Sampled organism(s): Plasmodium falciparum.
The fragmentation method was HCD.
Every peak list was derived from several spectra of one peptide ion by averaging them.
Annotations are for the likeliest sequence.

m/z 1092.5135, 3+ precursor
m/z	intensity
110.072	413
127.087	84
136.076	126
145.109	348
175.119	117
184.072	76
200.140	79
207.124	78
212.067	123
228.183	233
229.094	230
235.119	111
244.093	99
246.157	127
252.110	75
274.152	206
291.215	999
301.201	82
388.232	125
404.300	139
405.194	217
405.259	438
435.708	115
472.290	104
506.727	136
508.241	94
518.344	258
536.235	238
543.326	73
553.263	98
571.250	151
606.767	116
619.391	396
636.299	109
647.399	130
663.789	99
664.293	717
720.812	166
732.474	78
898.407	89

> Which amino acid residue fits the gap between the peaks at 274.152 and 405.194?
The peaks are 131.042 apart, matching methionine (M) with residue mass 131.040.

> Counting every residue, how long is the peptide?
27 residues.

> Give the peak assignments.
291.215 [y1 +K(+144.10)]; 405.259 [y2 +N]; 518.344 [y3 +L]; 619.391 [y4 +T]; 732.474 [y5 +I]; 274.152 [b1 +(+144.10)-E]; 405.194 [b2 +M]; 536.235 [b3 +M]; 664.293 [b4 +Q]; 898.407 [b6 +PH]; 506.727 [b7^2 +N]; 571.250 [b8^2 +E]; 606.767 [b9^2 +A]; 663.789 [b10^2 +N]; 720.812 [b11^2 +N]; 388.232 [y2-17]; 246.157 [a1]; 508.241 [a3]; 636.299 [a4]; 207.124 [int. PH-28]; 229.094 [int. NN]; 235.119 [int. PH]; 244.093 [int. NE]; 252.110 [int. HN]; 110.072 [immonium H]; 145.109 [intact tag]

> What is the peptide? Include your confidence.
(+144.10)-EMMQPHNEANNISGNNTSDSNNITLNK(+144.10)
Assignment confidence: 99%